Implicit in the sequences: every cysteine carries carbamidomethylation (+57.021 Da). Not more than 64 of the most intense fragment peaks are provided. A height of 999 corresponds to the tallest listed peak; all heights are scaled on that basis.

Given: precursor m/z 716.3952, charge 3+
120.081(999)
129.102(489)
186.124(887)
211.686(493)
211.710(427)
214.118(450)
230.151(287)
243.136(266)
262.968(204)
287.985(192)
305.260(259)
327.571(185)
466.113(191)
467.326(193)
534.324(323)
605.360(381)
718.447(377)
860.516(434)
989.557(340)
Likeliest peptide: NVDKDVVFGALEAALASATKK
Reliability: 0.90
Formula: C95H159N25O31; Theoretical neutral mass: 2146.1634 Da; Error: +0.2 ppm; Explained intensity: 67%; Bonds covered: 6 of 20; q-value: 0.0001; From protein: Transcription termination/antitermination protein NusA (nusA, Q0K9B8); Residues: 17-37; Organism: Cupriavidus necator; Neutral mass: 2146.164 Da
Peak labels:
534.324,y5+
605.360,y6+
718.447,y7+
860.516,y9+
989.557,y10+
214.118,b2+
129.102,y1-H2O+
186.124,a2+
230.151,int(TK)
120.081,immonium F

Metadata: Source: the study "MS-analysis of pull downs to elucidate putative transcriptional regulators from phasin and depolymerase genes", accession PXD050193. Source organism: Cupriavidus necator H16. Experimental condition: strain: Re2058/pCB113 (derived from H16); material: promoter pull-down eluate from crude protein extract; medium: mineral salts medium with canola oil and urea; treatment: promoter DNA pull-down. The digestion used trypsin. These spectra were measured on Q Exactive HF. Note that fragments of known charge are reported as if singly charged.